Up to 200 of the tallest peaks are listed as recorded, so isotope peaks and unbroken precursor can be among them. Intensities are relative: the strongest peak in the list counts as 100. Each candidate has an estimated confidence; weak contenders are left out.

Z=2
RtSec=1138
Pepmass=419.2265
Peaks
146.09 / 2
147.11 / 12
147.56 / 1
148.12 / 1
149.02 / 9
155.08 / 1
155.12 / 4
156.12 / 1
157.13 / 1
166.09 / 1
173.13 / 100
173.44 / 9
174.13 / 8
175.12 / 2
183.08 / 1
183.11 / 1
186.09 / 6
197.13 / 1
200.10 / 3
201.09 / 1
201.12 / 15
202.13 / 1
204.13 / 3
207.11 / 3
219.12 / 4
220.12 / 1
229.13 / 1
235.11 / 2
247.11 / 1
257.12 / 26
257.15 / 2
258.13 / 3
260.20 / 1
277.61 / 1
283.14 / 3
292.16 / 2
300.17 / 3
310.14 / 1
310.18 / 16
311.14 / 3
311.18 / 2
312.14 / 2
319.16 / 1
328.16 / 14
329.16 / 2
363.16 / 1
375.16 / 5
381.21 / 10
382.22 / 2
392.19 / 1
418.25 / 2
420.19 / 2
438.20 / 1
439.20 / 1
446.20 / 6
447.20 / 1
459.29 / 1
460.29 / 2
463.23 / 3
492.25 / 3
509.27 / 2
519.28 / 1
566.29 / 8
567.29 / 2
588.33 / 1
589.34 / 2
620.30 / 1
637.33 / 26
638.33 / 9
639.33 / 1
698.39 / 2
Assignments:
ion	m/z
y_1	147.11
y_1 M+1	148.12
a_2	173.13
a_2 M+1	174.13
b_2-H2O	183.11
internal-GQ	186.09
internal-QA	200.10
b_2	201.12
b_2 M+1	202.13
internal-AY-CO	207.11
internal-AY	235.11
internal-AGQ	257.12
internal-AGQ M+1	258.13
y_2-H2O	292.16
y_2	310.18
y_2 M+1	311.18
internal-AGQA	328.16
internal-QAY	363.16
y_3	381.21
y_3 M+1	382.22
internal-GQAY	420.19
y_4-NH3	492.25
y_4	509.27
y_5	566.29
y_5 M+1	567.29
y_6-NH3	620.30
y_6	637.33
y_6 M+1	638.33
y_6 M+2	639.33
Best hit: SLAGQAYK
Confidence in the match: 99%
Modifications: none | Theoretical neutral mass: 836.4392 Da | Mass error: -0.9 ppm | Backbone bonds with an ion: 6 of 7 | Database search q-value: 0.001 | Organism: Clostridioides difficile

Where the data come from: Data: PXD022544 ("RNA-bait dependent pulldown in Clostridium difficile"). The sample was sourced from Clostridioides difficile 630. Recorded for this sample: strain: 630; material: cell lysate; extract: RNA-bait pull-down eluate (streptavidin beads). Proteins were proteolysed with trypsin. Which instrument and fragmentation? Orbitrap Fusion and HCD.